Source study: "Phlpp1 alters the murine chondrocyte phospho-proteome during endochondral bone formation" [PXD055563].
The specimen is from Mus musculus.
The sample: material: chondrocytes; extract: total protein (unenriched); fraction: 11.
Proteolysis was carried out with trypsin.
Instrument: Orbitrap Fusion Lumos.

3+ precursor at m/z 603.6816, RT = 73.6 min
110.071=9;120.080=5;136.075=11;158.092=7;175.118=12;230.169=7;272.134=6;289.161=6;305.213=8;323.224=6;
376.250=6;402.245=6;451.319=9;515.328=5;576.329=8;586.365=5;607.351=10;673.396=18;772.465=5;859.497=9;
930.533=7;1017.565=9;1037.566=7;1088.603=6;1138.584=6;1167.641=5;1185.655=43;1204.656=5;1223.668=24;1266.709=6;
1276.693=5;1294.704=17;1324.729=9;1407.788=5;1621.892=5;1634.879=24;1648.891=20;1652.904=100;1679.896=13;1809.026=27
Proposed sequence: [TMTpro]-YRPASASVSALIGGR
Assignment confidence: secure, 99%
Could also be: n/a
Mods: a TMTpro tag on the N-terminus; Precursor error: +0.0 ppm; Matched intensity: 55%; Bonds covered: 12 of 14; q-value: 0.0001
Fragment ions: 175.118 = y1 | 289.161 = y3 | 402.245 = y4 | 515.328 = y5 | 586.365 = y6 | 673.396 = y7 | 772.465 = y8 | 859.497 = y9 | 930.533 = y10 | 1017.565 = y11 | 1088.603 = y12 | 1185.655 = y13 | 1037.566 = b7 | 1223.668 = b9 | 1294.704 = b10 | 1407.788 = b11 | 158.092 = y1-NH3 | 272.134 = y3-NH3 | 1167.641 = y13-H2O | 1324.729 = y14-NH3 | 607.351 = b2-NH3 | 1276.693 = b10-H2O | 1266.709 = a10 | 1809.026 = precursor | 136.075 = Imm-Y | 305.213 = cleaved tag